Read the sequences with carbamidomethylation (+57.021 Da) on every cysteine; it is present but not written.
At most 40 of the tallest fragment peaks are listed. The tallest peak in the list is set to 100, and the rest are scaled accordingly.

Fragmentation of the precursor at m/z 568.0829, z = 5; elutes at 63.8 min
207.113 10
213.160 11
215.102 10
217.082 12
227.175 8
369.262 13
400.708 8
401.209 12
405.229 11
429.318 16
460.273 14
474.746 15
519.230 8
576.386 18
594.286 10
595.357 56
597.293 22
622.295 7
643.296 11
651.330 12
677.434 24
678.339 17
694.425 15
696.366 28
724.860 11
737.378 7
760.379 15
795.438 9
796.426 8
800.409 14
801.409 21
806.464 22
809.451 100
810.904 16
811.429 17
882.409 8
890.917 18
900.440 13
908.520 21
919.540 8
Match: LVRPEVDVM(ox)CTAFHDNEETFLK(me3)K (very low)
Precursor neutral mass: 2835.378 Da
Annotated peaks: 213.16: b2, 369.26: b3, 595.36: b5, 694.43: b6, 809.45: b7, 405.23: b7²⁺, 908.52: b8

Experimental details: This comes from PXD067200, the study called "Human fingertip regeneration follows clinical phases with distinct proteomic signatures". Sample: Homo sapiens. Sample details: material: wound fluid; clinical group: fingertip amputation wound; treatment: silicone finger cap. Protease used: trypsin. Acquisition instrument: Q Exactive HF.